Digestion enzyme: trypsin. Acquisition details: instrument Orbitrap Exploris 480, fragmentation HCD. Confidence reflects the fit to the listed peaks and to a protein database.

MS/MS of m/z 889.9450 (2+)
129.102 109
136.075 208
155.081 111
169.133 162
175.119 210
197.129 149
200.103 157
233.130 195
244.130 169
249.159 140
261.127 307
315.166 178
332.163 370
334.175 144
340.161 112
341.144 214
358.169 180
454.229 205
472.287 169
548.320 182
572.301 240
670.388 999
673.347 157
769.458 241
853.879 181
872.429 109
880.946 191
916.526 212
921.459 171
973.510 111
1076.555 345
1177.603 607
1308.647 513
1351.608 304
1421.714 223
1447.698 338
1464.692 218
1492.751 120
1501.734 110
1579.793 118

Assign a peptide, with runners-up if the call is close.
QASALMTC(+57.02)FVPTPISR
Certainty: 99%
Also possible: -

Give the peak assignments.
175.119 [y1], 472.287 [y4], 670.388 [y6], 769.458 [y7], 916.526 [y8], 1076.555 [y9], 1177.603 [y10], 1308.647 [y11], 1421.714 [y12], 1492.751 [y13], 1579.793 [y14], 200.103 [b2], 358.169 [b4], 340.161 [b4-H2O], 341.144 [b4-NH3], 454.229 [b5-NH3], 880.946 [precursor-H2O²⁺], 169.133 [int. VP-CO], 197.129 [int. VP]

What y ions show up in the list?
y1, y4, y6, y7, y8, y9, y10, y11, y12, y13 and y14.

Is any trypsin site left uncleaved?
No, none.

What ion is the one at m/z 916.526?
The ion observed at m/z 916.526 is y8. It represents the last 8 residues (FVPTPISR), charge 1+.

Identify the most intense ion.
The peak at m/z 670.388 is assigned to y6, which represents the last 6 residues (PTPISR), charge 1+.